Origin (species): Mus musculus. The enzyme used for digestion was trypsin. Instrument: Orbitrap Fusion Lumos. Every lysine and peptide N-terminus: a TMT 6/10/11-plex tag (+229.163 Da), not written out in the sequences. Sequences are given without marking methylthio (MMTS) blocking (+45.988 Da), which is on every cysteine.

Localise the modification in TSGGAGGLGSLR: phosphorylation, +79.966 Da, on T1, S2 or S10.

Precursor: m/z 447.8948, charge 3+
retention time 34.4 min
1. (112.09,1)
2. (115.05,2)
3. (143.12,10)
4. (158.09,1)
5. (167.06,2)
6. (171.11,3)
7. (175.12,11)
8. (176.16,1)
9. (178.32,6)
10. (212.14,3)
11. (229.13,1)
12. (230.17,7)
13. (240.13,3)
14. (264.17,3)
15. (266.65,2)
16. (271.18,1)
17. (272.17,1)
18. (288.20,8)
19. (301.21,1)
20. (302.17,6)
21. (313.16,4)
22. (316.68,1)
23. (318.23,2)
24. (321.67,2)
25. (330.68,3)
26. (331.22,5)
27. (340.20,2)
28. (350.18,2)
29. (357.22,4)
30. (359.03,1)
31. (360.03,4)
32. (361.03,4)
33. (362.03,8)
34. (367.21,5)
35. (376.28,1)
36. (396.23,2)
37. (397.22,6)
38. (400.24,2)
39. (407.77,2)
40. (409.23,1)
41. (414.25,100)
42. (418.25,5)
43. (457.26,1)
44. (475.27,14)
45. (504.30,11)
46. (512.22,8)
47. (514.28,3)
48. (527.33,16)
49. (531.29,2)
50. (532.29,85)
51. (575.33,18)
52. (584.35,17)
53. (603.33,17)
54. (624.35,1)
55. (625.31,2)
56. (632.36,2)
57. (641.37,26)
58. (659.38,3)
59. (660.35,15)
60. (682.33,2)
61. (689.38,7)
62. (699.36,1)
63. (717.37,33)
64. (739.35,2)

Putting the modification on S10 matches b4 at 532.29, b5 at 603.33 and b7 at 717.37; putting it on S2 does not. Modification at S10 explains b4 at 532.29, b5 at 603.33 and b7 at 717.37; modification at T1 does not. The site is S10: TSGGAGGLGS[Phospho]LR.

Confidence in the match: very high, 99%
Peak annotations: y1 = 175.12, y2 = 288.20, y4 = 512.22, y5 = 625.31, y5++ = 313.16, y6 = 682.33, y7 = 739.35, b1 = 331.22, b2 = 418.25, b3 = 475.27, b4 = 532.29, b5 = 603.33, b6 = 660.35, b7 = 717.37, y1-NH3 = 158.09, y2-NH3 = 271.18, y3-H3PO4 = 357.22, y4-H3PO4 = 414.25, y5-H3PO4 = 527.33, y5-H3PO4++ = 264.17, y6-H3PO4 = 584.35, y7-H3PO4 = 641.37, b2-H2O = 400.24, b3-H2O = 457.26, b4-H2O = 514.28, b7-H2O = 699.36, a4 = 504.30, a5 = 575.33, a6 = 632.36, a7 = 689.38, internal GG = 115.05, internal GL-CO = 143.12, internal GL = 171.11, immonium R-NH3 = 112.09, intact tag = 230.17